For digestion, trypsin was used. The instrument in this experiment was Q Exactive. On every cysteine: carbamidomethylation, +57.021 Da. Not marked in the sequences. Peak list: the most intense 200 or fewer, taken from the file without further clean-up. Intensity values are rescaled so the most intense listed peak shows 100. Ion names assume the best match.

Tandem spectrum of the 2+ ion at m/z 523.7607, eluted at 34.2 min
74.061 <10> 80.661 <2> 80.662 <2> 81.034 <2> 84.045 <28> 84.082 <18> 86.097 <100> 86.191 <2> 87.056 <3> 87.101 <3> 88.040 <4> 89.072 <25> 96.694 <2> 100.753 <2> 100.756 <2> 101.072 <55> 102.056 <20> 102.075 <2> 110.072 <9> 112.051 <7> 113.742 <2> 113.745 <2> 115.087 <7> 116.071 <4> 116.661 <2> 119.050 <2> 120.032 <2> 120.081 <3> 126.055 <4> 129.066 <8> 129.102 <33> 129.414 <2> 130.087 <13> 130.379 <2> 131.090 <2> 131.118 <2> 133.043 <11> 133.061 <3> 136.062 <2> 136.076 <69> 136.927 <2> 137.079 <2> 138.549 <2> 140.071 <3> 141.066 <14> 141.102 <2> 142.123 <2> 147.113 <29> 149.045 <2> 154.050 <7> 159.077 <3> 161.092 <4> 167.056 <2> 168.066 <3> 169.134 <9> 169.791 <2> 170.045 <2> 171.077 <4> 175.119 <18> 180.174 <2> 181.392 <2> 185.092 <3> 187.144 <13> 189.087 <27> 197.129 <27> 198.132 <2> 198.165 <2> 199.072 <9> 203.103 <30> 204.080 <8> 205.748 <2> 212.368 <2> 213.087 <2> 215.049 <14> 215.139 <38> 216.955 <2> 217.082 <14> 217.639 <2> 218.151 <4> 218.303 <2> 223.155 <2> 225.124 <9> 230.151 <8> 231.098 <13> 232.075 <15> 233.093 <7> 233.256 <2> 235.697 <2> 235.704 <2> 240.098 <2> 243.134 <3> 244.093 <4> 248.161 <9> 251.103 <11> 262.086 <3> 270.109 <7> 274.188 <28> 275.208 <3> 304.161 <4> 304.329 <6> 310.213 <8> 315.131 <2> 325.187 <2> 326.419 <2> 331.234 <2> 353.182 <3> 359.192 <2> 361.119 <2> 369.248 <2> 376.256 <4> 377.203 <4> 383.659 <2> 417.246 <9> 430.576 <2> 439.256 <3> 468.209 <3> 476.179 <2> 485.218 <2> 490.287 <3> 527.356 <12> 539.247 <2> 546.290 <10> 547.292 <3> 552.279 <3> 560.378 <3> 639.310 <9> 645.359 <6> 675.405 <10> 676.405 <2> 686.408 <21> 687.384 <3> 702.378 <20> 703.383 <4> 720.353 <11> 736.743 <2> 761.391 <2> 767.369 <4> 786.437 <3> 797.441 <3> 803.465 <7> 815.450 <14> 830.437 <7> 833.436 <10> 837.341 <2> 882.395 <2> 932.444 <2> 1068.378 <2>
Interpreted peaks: 86.097: Imm-L/I; 101.072: Imm-Q; 84.045: Imm-E-H2O; 189.087: a2; 702.378: y6; 102.056: Imm-E; 175.119: y1; 217.082: b2; 546.290: y4; 417.246: y3; 199.072: b2-H2O; 830.437: y7; 645.359: y5; 703.383: y6 M+1; 304.161: y2; 87.101: Imm-L/I M+1; 547.292: y4 M+1; 315.131: internal EQG; 102.075: Imm-Q M+1
Match: SEQGVELER
Reliability: 0.95
Lower-ranked matches: nothing close
Mods: none
Chemical formula: C42H71N13O18
Mass error: +2.7 ppm
Matched intensity: 29%
Bond coverage: 7 of 8
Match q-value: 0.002
Neutral mass: 1045.507 Da
Peptide ends: one end was not made by the enzyme
Order not shown by the fragments: S1-E2